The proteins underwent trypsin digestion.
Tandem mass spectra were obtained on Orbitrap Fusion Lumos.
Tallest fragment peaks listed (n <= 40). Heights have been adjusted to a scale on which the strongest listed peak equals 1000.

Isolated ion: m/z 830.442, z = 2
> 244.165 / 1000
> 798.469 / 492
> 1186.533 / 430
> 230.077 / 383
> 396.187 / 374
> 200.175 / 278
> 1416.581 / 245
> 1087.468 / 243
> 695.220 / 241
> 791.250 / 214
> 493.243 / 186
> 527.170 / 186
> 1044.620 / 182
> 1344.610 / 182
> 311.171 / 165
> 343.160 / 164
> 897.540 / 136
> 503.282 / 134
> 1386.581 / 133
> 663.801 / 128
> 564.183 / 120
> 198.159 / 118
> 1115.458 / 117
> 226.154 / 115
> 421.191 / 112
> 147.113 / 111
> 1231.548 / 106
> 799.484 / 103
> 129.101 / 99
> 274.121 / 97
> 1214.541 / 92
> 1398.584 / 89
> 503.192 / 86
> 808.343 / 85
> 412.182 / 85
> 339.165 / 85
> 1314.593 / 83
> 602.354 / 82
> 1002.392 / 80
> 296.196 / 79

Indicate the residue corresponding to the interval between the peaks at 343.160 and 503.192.
A residue mass of 160.031, that of cysteine (C) with carbamidomethylation, matches the observed gap of 160.032.

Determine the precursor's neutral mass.
It comes to 1658.869 Da, via (m/z − 1.00728) × 2.

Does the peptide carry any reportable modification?
Yes, namely carbamidomethylation on C4.

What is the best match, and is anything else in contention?
DNLC[+57.0215]LFVPVVNLEK
Confidence: 99%

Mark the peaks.
129.101 is y1-18, 147.113 is y1, 230.077 is b2, 296.196 is int. VPV, 343.160 is b3, 421.191 is int. C[+57.0215]LF, 503.192 is b4, 503.282 is y4, 602.354 is y5, 798.469 is y7, 897.540 is y8, 1044.620 is y9

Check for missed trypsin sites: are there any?
There are none.

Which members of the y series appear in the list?
y1, y4, y5, y7, y8 and y9.

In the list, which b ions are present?
b2, b3 and b4.

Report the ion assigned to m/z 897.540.
That peak, m/z 897.540, is y8: the last 8 residues (VPVVNLEK), charge 1+.